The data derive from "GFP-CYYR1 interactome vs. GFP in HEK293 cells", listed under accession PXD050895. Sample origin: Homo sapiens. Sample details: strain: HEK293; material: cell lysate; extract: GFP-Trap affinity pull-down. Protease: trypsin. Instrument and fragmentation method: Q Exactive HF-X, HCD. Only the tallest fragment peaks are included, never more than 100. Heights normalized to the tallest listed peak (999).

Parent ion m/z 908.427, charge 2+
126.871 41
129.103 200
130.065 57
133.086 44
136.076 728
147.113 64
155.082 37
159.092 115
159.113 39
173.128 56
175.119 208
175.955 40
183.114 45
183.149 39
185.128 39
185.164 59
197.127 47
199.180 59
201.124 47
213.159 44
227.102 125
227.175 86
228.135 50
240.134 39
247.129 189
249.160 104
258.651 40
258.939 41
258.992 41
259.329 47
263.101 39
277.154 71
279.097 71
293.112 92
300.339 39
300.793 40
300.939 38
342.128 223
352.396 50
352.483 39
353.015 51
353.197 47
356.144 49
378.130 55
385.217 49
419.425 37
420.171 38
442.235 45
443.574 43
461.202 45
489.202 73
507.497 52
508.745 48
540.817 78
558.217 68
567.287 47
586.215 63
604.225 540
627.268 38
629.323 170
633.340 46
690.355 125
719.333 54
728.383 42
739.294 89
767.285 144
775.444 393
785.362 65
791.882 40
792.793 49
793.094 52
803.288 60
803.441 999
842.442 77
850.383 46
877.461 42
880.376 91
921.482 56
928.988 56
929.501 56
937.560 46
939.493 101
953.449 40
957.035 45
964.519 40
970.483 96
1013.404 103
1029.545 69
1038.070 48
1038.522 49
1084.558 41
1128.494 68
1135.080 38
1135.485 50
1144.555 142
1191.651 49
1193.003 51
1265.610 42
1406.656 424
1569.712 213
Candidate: IDRTFGIPEDFDYID
Confidence: 99%
Molecular formula: C83H118N18O28 | Matched intensity: 49% | Backbone bonds with an ion: 8 of 14 | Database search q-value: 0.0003 | Protein: Meiotic nuclear division protein 1 homolog (MND1, Q9BWT6) | Location: 191-205 | Organism: Homo sapiens | Residues the ladder does not order: I1-R3, T4-F5, P8-E9, F11-D12, I14-D15
Annotation:
immonium Y	136.076
a2	201.124
y2	247.129
int(PED)	342.128
int(DFD)	378.130
b3	385.217
b8-NH3++	442.235
int(PEDFD)	604.225
b5	633.340
b6	690.355
int(PEDFDY)	767.285
a7	775.444
b13++	785.362
b7	803.441
y8	1013.404
b9	1029.545
b10	1144.555
b12	1406.656
b13	1569.712